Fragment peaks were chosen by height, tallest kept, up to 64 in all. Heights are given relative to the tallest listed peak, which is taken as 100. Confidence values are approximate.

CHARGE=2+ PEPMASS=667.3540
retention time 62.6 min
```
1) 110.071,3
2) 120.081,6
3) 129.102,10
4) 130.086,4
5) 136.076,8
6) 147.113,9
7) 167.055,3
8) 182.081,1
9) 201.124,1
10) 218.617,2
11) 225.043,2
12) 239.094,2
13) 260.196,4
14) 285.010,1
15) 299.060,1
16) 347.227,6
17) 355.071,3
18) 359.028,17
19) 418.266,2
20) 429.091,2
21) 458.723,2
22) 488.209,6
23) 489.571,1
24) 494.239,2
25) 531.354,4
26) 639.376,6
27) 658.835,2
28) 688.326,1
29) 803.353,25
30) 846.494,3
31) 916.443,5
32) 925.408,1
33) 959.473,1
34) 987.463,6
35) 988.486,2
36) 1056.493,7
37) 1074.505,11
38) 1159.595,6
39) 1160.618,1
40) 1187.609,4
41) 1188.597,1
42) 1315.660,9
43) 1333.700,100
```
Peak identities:
  147.113 y1 +K
  260.196 y2 +L
  347.227 y3 +S
  418.266 y4 +A
  531.354 y5 +I
  846.494 y8 +LSD
  488.209 b4
  688.326 b6 +LS
  803.353 b7 +D
  916.443 b8 +I
  458.723 b8++
  987.463 b9 +A
  494.239 b9++
  1074.505 b10 +S
  129.102 y1-H2O
  130.086 y1-NH3
  1159.595 y11-H2O
  1056.493 b10-H2O
  959.473 a9
  658.835 precursor-NH3++
  1333.700 precursor
ID: RSEDLSDIASLK (prob. 99%)
Elemental formula: C55H96N16O22
Precursor mass error: +3.7 ppm
Cleavages seen: 7 of 11
Organism: Homo sapiens
Neutral mass: 1332.693 Da
Order not fixed by the main ion series: R1-D4, L5-S6

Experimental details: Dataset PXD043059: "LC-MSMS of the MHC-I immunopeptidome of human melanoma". The sample was taken from Homo sapiens. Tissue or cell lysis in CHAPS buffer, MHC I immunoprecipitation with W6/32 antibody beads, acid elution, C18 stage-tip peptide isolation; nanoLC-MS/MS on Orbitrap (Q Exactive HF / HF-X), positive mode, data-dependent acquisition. Experimental condition: extract: MHC class I immunoprecipitated peptides. The peptides were analyzed without enzymatic digestion.